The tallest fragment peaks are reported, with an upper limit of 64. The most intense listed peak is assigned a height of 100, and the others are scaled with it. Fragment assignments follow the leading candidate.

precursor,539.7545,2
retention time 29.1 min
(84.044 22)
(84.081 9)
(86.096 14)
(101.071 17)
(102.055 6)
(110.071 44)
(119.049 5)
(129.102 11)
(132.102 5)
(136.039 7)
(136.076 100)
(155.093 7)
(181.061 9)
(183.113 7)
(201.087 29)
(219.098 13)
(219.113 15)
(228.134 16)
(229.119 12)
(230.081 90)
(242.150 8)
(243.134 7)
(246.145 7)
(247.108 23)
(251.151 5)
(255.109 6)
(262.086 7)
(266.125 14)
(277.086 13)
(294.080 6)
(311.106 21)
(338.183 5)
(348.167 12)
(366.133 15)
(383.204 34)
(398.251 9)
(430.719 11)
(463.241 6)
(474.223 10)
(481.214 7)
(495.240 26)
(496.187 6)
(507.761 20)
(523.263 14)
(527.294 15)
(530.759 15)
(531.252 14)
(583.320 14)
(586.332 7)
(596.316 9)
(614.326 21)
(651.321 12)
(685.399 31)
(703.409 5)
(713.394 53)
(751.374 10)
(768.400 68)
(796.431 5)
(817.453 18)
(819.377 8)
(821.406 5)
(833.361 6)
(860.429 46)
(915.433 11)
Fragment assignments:
| m/z | ion |
|---|---|
| 246.145 | y2 |
| 383.204 | y3 |
| 583.320 | y5 |
| 768.400 | y7 |
| 915.433 | y8 |
| 311.106 | b2 |
| 496.187 | b4 |
| 833.361 | b7 |
| 481.214 | b8²⁺ |
| 228.134 | y2-H2O |
| 229.119 | y2-NH3 |
| 751.374 | y7-NH3 |
| 247.108 | b2-CH4SO |
| 338.183 | internal SIH |
| 84.044 | Q-NH3 immonium |
| 86.096 | L/I immonium |
| 101.071 | Q immonium |
| 110.071 | H immonium |
| 136.076 | Y immonium |
Hits: {"YM(ox)GQSIHQV": "near certain"}
Modifications: oxidation on M2
Calculated monoisotopic mass: 1077.4913 Da
Precursor error: +2.9 ppm
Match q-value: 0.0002
Measured neutral mass: 1077.494 Da
Order not fixed by the main ion series: G3-Q4, S5-I6
Probable second peptide in the scan: RLQESVM(ox)EA (2+), giving y2 219.098, y3 366.133, b3 398.251, b4 527.294, b5 614.326, b6 713.394, b7 860.429

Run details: The specimen is from Homo sapiens. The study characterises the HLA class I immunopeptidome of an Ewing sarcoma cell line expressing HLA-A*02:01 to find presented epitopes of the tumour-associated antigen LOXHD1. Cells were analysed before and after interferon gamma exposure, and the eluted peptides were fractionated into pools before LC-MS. Experimental condition: run type: fraction series; strain: SK-N-MC expressing HLA-A*02:01; material: cells; health: Ewing sarcoma; treatment: interferon gamma; dose: 100 IU/mL; time: 24 h; extract: HLA class I peptides (bb7.2 immunoprecipitation); fraction: 4. The peptides were analyzed without enzymatic digestion. Fragmentation: HCD; instrument: Orbitrap Fusion.